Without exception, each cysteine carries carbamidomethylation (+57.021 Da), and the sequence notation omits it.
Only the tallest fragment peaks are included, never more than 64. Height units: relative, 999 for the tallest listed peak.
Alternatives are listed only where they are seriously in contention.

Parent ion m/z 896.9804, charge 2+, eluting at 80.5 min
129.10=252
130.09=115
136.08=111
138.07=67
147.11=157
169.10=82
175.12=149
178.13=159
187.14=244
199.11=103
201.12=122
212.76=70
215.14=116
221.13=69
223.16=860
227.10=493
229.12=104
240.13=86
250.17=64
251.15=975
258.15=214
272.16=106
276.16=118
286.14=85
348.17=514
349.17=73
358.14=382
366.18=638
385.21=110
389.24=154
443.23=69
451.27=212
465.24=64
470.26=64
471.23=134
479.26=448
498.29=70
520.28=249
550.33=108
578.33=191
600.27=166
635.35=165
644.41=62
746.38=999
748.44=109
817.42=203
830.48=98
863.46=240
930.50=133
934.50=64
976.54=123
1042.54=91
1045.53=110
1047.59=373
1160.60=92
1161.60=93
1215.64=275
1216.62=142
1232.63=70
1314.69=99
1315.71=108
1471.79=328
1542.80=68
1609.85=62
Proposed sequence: HLDIVGIDLAPEMLEK
Probability correct: 99%
Elemental formula: C80H133N19O25S
Theoretical neutral mass: 1791.9441 Da
Mass error: +1.2 ppm
Protein: Phosphatidylethanolamine N-methyltransferase (HYPDE_36058, N0B774)
Neutral mass: 1791.946 Da
Annotated peaks: 746.38 (y6), 251.15 (b2), 223.16 (a2), 366.18 (b3), 348.17 (b3-H2O), 227.10 (PE internal), 479.26 (b4), 358.14 (PEM internal), 1047.59 (b10), 1215.64 (y11), 129.10 (y1-H2O), 520.28 (y4), 863.46 (b8), 258.15 (y2-H2O), 451.27 (a4), 817.42 (y7), 578.33 (b5), 600.27 (PEMLE internal), 635.35 (b6), 147.11 (y1), 389.24 (y3), 471.23 (PEML internal), 930.50 (y8), 976.54 (b9), 201.12 (LD-CO internal), 276.16 (y2), 130.09 (y1-NH3), 385.21 (DIVG internal), 1045.53 (y9), 748.44 (b7), 550.33 (a5), 229.12 (LD internal), 199.11 (PE-CO internal), 1314.69 (y12), 286.14 (GID internal), 169.10 (AP internal), 1542.80 (y14)

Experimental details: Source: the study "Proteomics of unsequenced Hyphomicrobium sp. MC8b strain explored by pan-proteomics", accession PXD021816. Species sampled: Hyphomicrobium sp. MC8b. Conditions of this sample: strain: MC8b; material: cells; medium: mineral minimal medium; time: exponential phase; genome: PRJEB40967. Proteins were cut into peptides with trypsin. The measurements were made on Q Exactive HF.